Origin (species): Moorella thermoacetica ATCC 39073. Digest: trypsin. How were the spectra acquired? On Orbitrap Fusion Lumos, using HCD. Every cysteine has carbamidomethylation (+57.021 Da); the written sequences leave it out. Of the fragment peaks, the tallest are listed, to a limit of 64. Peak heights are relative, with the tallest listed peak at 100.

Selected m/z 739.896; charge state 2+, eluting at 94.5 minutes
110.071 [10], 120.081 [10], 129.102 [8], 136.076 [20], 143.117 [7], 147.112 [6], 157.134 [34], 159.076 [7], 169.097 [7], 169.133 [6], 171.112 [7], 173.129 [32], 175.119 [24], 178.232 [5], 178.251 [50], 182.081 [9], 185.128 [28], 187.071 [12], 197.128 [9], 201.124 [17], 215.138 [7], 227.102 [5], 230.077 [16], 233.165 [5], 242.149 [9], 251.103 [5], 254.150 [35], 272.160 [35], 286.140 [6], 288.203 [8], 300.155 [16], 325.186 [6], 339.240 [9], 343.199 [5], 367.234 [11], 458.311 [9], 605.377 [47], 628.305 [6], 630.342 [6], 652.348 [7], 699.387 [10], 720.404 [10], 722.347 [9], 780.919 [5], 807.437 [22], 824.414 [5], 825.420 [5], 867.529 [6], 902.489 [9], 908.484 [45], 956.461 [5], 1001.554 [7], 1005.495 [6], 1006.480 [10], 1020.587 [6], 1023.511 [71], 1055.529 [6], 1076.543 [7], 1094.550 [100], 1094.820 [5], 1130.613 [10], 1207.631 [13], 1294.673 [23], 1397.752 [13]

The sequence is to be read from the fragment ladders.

Charge 2+ and m/z 739.896 put the neutral mass of the precursor at 1477.777 Da.

Beginning at water plus a proton (19.018), read the y ions from the C-terminus:
y1 175.119: +156.101 = R
y2 288.203: +113.084 = L/I
y4 458.311: +170.108 = a gap that could be A + V, or G + L/I
y5 605.377: +147.066 = F
y6 720.404: +115.027 = D
y7 807.437: +87.033 = S
y8 908.484: +101.047 = T
y9 1023.511: +115.027 = D
y10 1094.550: +71.039 = A
y11 1207.631: +113.081 = L/I
y12 1294.673: +87.042 = S
From the final y ion to the full peptide (MH+): 184.11 = a gap that could be A + L/I

Beginning at a proton (1.007), read the b ions from the N-terminus:
b2 185.128: +184.121 = a gap that could be A + L/I
b3 272.160: +87.032 = S

From these steps alone: {184.121}SLADTSDF{170.108}LR. Mass does not tell L from I, so L stands for either.

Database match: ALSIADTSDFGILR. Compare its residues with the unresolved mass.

- AL: calculated 184.121, observed 184.121
- GI: calculated 170.106, observed 170.108
The whole peptide comes to 1477.778 Da, against 1477.777 measured.

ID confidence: 99%
Fragment annotation: 120.081: immonium F, 143.117: internal-GI-28, 157.134: a2, 171.112: internal-GI, 173.129: internal-LS-28, 175.119: y1, 185.128: b2, 201.124: internal-LS, 254.150: b3-18, 272.160: b3, 288.203: y2, 367.234: b4-18, 458.311: y4, 605.377: y5, 720.404: y6, 807.437: y7, 908.484: y8, 1005.495: y9-18, 1006.480: y9-17, 1023.511: y9, 1076.543: y10-18, 1094.550: y10, 1207.631: y11, 1294.673: y12
Probably co-isolated: DALAAVDYPAVEVHLSNIYR [z=3] - 187.071: b2, 300.155: b3, 902.489: y7, 1001.554: y8, 1397.752: y12